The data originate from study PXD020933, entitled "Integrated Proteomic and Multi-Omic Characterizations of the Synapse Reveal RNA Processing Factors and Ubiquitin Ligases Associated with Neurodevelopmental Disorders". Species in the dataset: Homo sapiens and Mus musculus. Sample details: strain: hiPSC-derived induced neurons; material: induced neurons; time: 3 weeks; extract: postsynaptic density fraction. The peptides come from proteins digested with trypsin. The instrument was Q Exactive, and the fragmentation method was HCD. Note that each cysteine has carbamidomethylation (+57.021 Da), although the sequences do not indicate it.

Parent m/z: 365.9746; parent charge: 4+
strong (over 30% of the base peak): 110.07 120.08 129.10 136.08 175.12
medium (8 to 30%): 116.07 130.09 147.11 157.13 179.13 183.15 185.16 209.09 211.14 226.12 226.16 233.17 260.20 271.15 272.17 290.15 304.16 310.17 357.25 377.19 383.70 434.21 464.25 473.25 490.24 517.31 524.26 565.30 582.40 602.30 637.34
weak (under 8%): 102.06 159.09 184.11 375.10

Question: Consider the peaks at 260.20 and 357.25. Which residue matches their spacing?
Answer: Subtraction gives 97.05, which matches the residue mass of proline (P) (97.05).

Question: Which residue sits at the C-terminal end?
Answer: Lysine, K.

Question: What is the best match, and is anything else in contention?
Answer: {"NKPAAHFLPKPLK": 0.99}

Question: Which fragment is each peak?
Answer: 147.11: y(1), 260.20: y(2), 357.25: y(3), 179.13: y(3)^2, 582.40: y(5), 310.17: b(6)^2, 383.70: b(7)^2, 129.10: y(1)-H2O, 130.09: y(1)-NH3, 517.31: y(9)-NH3^2, 226.12: b(2)-NH3, 602.30: b(6)-NH3, 377.19: internal-PAAH, 524.26: internal-PAAHF, 637.34: internal-PAAHFL, 110.07: imm. H, 120.08: imm. F

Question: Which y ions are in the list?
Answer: y1, y2, y3 and y5.

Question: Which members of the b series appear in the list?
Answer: b6 and b7.

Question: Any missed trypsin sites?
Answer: None.